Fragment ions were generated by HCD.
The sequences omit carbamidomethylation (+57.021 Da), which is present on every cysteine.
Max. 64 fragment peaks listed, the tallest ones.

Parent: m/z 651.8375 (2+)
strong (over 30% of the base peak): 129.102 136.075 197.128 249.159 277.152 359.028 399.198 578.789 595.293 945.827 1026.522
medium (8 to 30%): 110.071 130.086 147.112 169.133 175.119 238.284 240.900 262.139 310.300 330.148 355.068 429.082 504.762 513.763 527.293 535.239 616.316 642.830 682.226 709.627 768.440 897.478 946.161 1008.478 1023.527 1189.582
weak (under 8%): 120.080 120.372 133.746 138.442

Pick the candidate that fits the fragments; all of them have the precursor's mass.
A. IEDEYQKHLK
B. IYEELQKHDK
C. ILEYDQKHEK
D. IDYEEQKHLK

Answer: B
Looking at matched b and y ions, we get 4 for A, 13 for B, 4 for C and 4 for D.

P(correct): 0.99
Labelled peaks: 110.071 [imm H], 129.102 [y(1)-H2O+], 130.086 [y(1)-NH3+], 136.075 [imm Y], 147.112 [y(1)+], 249.159 [a(2)+], 262.139 [y(2)+], 277.152 [b(2)+], 399.198 [y(3)+], 504.762 [y(8)-H2O++], 513.763 [y(8)++], 527.293 [y(4)+], 535.239 [b(4)+], 578.789 [b(9)++], 595.293 [y(9)++], 642.830 [prec-H2O++], 768.440 [y(6)+], 897.478 [y(7)+], 1023.527 [b(8)-H2O+], 1026.522 [y(8)+], 1189.582 [y(9)+]